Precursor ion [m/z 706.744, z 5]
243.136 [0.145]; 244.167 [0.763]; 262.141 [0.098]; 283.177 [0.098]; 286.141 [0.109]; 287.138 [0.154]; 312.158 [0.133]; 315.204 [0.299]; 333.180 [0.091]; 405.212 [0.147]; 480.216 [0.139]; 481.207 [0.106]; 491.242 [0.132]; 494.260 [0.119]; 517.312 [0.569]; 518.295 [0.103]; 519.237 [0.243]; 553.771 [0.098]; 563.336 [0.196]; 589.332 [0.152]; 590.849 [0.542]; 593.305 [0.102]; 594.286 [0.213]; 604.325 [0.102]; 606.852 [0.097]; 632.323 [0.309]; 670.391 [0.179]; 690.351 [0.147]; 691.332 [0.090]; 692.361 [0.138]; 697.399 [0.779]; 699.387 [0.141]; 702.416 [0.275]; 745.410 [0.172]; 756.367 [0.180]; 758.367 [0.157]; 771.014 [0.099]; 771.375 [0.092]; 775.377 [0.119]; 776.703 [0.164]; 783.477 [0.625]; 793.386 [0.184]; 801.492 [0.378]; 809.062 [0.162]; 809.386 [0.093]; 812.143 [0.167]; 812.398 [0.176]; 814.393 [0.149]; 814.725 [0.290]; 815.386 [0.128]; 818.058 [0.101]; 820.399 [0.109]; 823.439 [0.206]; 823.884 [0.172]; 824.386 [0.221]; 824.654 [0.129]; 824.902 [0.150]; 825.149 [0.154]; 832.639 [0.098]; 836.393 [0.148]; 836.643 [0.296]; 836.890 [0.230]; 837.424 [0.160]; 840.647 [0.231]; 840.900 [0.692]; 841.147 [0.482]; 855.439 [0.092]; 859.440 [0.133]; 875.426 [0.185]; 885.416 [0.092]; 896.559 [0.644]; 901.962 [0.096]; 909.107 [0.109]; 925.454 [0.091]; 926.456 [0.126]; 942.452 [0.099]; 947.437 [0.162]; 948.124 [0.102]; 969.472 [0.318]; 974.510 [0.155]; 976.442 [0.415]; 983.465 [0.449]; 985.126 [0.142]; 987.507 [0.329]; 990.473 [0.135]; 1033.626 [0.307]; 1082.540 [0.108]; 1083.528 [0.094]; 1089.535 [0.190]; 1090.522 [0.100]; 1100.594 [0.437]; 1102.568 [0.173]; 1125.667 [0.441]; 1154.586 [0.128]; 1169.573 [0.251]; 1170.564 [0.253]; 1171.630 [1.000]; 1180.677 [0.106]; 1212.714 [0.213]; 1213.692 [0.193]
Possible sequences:
1. GIDFKEDGNILGH[Oxidation]KLEYNYNSHNVYIM[Oxidation]ADK - long shot, 30%
2. GIDFKEDGNILGHKLEYNYNSH[Oxidation]NVYIM[Oxidation]ADK - long shot, 5%
3. something else - likely, 65%
Localization is not certain.
Observed mass: 3528.684 Da
Peak identities (best match): {"262.141": "y2", "333.180": "y3", "480.216": "y4", "593.305": "y5", "756.367": "y6", "855.439": "y7", "969.472": "y8", "553.771": "y9++", "776.703": "y19+++", "814.393": "y20+++", "909.107": "y23+++", "947.437": "y24+++", "990.473": "y25+++", "286.141": "b3", "690.351": "b6", "976.442": "b9", "1089.535": "b10", "925.454": "b24+++", "837.424": "y7-H2O", "814.725": "y20+++ isotope"}

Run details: Species of origin: Homo sapiens. Proteolytic enzyme: trypsin. Acquisition details: instrument Orbitrap Fusion, fragmentation HCD.